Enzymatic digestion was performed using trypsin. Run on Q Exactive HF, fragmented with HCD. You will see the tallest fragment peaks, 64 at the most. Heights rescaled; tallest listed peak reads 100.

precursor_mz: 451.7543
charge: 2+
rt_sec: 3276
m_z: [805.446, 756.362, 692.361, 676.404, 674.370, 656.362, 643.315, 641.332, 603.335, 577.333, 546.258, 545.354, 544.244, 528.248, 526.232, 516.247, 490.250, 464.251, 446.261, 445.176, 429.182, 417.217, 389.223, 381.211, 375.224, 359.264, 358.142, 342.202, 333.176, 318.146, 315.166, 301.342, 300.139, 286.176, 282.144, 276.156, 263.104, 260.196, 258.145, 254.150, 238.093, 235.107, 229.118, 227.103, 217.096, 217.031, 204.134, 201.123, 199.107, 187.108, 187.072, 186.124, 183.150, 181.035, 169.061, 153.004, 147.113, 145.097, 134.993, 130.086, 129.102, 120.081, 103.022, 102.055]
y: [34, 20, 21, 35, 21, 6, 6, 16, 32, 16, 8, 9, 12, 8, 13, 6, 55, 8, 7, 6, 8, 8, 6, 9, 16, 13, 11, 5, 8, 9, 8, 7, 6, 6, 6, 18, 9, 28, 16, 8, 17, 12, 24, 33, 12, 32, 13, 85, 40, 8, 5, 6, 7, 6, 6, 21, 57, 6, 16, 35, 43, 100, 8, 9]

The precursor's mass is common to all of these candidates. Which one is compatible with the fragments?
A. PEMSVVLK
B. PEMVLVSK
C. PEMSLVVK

The answer is A. Totals of matched b and y ions: 10 for A, 5 for B and 6 for C.

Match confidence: 99%
Interpreted peaks:
- 102.055: imm E
- 129.102: y1-H2O
- 130.086: y1-NH3
- 147.113: y1
- 199.107: a2
- 227.103: b2
- 260.196: y2
- 286.176: int SVV
- 300.139: int MSV-H2O
- 318.146: int MSV
- 358.142: b3
- 359.264: y3
- 417.217: int MSVV
- 445.176: b4
- 516.247: a5
- 526.232: b5-H2O
- 544.244: b5
- 643.315: b6
- 676.404: y6
- 805.446: y7